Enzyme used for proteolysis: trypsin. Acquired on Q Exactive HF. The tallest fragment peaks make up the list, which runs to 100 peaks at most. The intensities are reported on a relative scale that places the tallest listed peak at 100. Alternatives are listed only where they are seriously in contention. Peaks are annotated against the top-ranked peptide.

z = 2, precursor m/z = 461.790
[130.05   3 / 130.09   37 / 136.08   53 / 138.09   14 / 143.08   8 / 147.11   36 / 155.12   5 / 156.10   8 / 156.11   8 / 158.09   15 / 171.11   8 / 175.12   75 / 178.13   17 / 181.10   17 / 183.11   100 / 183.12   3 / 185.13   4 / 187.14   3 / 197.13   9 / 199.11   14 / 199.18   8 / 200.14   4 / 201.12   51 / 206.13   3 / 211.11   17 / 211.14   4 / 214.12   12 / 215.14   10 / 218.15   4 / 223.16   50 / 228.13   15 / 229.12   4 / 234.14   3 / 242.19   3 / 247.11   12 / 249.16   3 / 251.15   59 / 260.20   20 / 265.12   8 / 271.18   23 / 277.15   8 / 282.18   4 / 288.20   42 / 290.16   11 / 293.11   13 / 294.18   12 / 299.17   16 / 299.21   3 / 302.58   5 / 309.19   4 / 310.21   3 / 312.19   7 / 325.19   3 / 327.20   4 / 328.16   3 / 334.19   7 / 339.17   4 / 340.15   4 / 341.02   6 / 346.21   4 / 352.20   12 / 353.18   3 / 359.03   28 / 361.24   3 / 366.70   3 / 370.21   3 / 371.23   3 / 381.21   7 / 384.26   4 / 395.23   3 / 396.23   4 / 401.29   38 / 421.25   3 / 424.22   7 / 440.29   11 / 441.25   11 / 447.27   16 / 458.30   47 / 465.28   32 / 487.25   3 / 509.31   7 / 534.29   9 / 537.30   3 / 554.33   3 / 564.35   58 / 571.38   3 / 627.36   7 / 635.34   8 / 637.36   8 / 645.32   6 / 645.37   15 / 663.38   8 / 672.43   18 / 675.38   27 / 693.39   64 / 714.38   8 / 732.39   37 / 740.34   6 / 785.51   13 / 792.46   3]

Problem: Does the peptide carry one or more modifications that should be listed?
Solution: No, none.

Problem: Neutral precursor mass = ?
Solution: It is 921.565 Da, since (m/z − 1.00728) × 2 gives that value.

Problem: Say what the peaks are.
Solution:
147.11  y1 +K
260.20  y2 +L
361.24  y3 +T
458.30  y4 +P
571.38  y5 +L
672.43  y6 +T
785.51  y7 +L
251.15  b2 +HL
352.20  b3 +T
465.28  b4 +L
663.38  b6 +PT
130.09  y1-NH3
242.19  y2-H2O
440.29  y4-H2O
334.19  b3-H2O
447.27  b4-H2O
645.37  b6-H2O
223.16  a2
294.18  internal TLP-H2O
312.19  internal TLP

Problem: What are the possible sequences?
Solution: HLTLPTLK
Estimated confidence: very strong
Another precursor seems to contribute: AAALNIVPTSTGAAK, 3+, precursor 462.26. Ions: b2 143.08, b3 214.12, y2 218.15, b4 327.20, y4 346.21, b5 441.25, y6 534.29, b6 554.33, y7 635.34, y8 732.39